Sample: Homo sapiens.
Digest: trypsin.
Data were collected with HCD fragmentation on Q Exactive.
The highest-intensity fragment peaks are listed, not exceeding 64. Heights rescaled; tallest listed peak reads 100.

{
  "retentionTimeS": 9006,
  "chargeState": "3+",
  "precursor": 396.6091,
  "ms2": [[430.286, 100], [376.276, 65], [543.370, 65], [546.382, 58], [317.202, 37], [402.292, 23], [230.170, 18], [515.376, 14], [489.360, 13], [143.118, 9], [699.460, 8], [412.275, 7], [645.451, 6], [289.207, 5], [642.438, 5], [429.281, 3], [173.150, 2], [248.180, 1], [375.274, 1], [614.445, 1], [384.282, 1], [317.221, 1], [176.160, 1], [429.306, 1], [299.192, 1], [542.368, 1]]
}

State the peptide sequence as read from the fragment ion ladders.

The precursor sits at m/z 396.6091 with charge 3+, so the neutral mass is 1186.805 Da.

Start at 19.018 (water plus a proton) and follow the y series from the C-terminus:
y1 376.276: +357.258 = K(+229.16)
y2 489.360: +113.084 = L/I
y3 546.382: +57.022 = G
y4 645.451: +99.069 = V
Last y ion to whole peptide (MH+): 542.36 = a stretch that the mass alone does not identify

The b ions, taken from the N-terminus, build up from a proton (1.007):
b1 317.202: +316.195 = S with the terminal +229.16
b2 430.286: +113.084 = L/I
b3 543.370: +113.084 = L/I
b4 642.438: +99.068 = V
b5 699.460: +57.022 = G
Difference between MH+ less water and the last b ion: 470.34 = maybe K(+229.16) + L/I; order not shown

Peptide match [TMT6plex]-SLIVGLK[TMT6plex]; calc. mass 1186.805 Da. Telling L from I takes more than these masses.

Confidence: 0.99
Fragment assignments:
whole tag 230.170
a1 289.207
b1 317.202
y1 376.276
a2 402.292
b2-18 412.275
b2 430.286
y2 489.360
a3 515.376
b3 543.370
y3 546.382
a4 614.445
b4 642.438
y4 645.451
b5 699.460